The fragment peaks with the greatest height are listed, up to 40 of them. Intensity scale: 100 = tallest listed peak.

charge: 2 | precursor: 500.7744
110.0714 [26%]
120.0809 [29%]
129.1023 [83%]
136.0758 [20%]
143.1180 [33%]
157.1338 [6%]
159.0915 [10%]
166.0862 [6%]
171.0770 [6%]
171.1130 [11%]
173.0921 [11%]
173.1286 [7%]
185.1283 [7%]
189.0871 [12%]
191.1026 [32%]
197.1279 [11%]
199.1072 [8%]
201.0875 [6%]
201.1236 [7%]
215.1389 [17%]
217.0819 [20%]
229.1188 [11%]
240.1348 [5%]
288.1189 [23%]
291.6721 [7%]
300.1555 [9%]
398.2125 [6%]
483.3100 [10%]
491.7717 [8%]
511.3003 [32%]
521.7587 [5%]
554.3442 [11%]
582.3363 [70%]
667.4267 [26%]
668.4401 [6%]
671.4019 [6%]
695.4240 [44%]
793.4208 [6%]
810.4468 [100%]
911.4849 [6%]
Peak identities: 157.1338 IA-CO internal | 173.0921 y2-H2O | 173.1286 SI-CO internal | 185.1283 IA internal | 189.0871 DT-CO internal | 191.1026 y2 | 201.1236 SI internal | 217.0819 DT internal | 229.1188 LD internal | 288.1189 y3-H2O | 291.6721 b6++ | 300.1555 ALD internal | 398.2125 b4 | 491.7717 precursor-H2O++ | 511.3003 b5 | 554.3442 a6 | 582.3363 b6 | 667.4267 a7 | 695.4240 b7 | 793.4208 b8-NH3 | 810.4468 b8 | 911.4849 b9
Call: RGPSIALDTA [99%]
Modifications: none; Theoretical neutral mass: 999.5349 Da; Error: -0.7 ppm; Backbone bonds with an ion: 6 of 9; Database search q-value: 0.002; Protein: Fatty acid synthase (FASN, P49327); Location: 151-160; Measured neutral mass: 999.534 Da; Residues whose order the peaks leave open: R1-S4

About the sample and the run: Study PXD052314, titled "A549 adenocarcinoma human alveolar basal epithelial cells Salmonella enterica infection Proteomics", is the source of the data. The study's record names Escherichia coli and Homo sapiens. The sample: strain: A549; material: cells. A protease was not used on the sample before the peptides were measured. Spectra were acquired by HCD fragmentation; the instrument was Orbitrap Exploris 480.